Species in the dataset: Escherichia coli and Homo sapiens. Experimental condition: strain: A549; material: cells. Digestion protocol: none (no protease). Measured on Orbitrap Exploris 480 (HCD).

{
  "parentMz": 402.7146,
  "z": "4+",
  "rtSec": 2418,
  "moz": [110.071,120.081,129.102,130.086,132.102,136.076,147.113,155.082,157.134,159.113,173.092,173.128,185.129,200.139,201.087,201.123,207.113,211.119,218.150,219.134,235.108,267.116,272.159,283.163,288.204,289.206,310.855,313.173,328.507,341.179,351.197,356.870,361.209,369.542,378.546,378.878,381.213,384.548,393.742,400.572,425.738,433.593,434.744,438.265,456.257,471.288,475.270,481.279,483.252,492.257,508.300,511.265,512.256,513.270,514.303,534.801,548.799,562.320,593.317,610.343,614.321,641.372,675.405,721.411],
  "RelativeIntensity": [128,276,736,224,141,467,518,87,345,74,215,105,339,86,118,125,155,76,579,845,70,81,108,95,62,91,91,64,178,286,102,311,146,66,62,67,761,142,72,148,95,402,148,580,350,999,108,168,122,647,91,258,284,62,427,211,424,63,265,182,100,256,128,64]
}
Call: ARLDHKFDLMYAK [0.99]
Precursor mass error: +0.2 ppm
Intensity explained: 47%
Cleavages seen: 9 of 12
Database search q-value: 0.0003
Neutral mass: 1606.829 Da
Assignments: 110.071 = imm H, 120.081 = imm F, 129.102 = y1-H2O, 130.086 = y1-NH3, 136.076 = imm Y, 147.113 = y1, 200.139 = y2-H2O, 201.123 = y2-NH3, 207.113 = int(YA-CO), 211.119 = b2-NH3, 218.150 = y2, 235.108 = int(YA), 313.173 = y5++, 328.507 = b8+++, 361.209 = b6++, 381.213 = y3, 425.738 = b7-H2O++, 434.744 = b7++, 456.257 = b4, 483.252 = b8-H2O++, 492.257 = b8++, 512.256 = y4, 548.799 = b9++, 593.317 = b5, 614.321 = b10++, 721.411 = b6